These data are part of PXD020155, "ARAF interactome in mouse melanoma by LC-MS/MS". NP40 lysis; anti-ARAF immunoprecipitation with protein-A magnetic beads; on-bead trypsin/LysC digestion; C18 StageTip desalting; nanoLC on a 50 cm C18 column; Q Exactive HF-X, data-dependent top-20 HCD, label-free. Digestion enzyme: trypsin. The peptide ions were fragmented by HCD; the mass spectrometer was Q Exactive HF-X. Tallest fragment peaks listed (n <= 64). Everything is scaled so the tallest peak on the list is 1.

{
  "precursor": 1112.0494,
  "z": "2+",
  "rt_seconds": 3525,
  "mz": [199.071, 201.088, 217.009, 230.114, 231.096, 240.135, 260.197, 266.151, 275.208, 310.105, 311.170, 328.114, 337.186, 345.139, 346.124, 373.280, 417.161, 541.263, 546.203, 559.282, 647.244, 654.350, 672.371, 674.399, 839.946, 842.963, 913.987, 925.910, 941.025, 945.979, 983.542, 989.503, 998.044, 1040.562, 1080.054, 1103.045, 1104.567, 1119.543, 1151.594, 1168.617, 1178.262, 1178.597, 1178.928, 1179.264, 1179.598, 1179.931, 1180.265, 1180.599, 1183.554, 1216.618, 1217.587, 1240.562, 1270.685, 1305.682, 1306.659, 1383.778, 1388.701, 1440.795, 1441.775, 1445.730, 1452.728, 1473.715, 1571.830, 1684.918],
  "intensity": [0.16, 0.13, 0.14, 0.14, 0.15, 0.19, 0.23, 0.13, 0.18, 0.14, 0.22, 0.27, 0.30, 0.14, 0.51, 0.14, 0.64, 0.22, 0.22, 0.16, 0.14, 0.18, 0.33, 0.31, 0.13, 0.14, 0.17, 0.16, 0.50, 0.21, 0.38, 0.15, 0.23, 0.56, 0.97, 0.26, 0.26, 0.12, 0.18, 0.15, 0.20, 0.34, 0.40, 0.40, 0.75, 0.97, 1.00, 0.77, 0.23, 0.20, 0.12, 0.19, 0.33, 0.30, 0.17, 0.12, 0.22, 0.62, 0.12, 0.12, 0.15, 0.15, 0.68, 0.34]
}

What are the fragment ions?
260.20 is y2 +IK; 373.28 is y3 +I; 674.40 is y6 +TAE; 983.54 is y9 +PPD; 1040.56 is y10 +G; 1168.62 is y11 +Q; 1305.68 is y12 +H; 1452.73 is y13 +M[+15.9949]; 839.95 is y15^2 +LL; 945.98 is y17^2 +PD; 989.50 is y18^2 +S; 1183.55 is b11; 1240.56 is b12 +G; 925.91 is b18^2; 1151.59 is y11-NH3; 913.99 is y17-CH4SO^2; 1119.54 is b11-CH4SO; 1080.05 is parent-CH4SO^2; 1103.05 is parent-H2O^2

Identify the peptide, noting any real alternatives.
  GSTSPDLLM[+15.9949]HQGPPDTAEIIK, probability 99%